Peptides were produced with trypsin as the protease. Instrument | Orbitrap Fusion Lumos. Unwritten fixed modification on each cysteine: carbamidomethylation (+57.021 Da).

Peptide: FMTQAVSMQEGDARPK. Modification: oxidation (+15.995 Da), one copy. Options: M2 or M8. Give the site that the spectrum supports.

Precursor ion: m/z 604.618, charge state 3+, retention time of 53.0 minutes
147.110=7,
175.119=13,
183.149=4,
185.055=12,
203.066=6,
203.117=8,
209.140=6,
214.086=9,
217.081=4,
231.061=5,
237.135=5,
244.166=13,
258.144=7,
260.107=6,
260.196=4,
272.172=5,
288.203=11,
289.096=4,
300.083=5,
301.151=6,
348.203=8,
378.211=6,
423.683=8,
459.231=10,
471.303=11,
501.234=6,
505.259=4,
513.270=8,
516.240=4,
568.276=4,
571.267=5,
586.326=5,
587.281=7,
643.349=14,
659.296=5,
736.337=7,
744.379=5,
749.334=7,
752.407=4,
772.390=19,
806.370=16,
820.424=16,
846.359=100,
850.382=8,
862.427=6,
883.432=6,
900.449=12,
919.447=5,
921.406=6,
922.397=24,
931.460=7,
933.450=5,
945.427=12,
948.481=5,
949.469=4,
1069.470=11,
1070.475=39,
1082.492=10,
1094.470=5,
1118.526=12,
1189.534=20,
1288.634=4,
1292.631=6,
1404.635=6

Position of the modification: M2. Written out: FM(ox)TQAVSMQEGDARPK. Agreement with y10+ at 1118.526 and y12+ at 1288.634 is found for M2 but not for M8.

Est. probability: 0.99
Fragment matches:
* 244.17 = y2+
* 471.30 = y4+
* 586.33 = y5+
* 643.35 = y6+
* 772.39 = y7+
* 883.43 = y8-NH3+
* 900.45 = y8+
* 1118.53 = y10+
* 1288.63 = y12+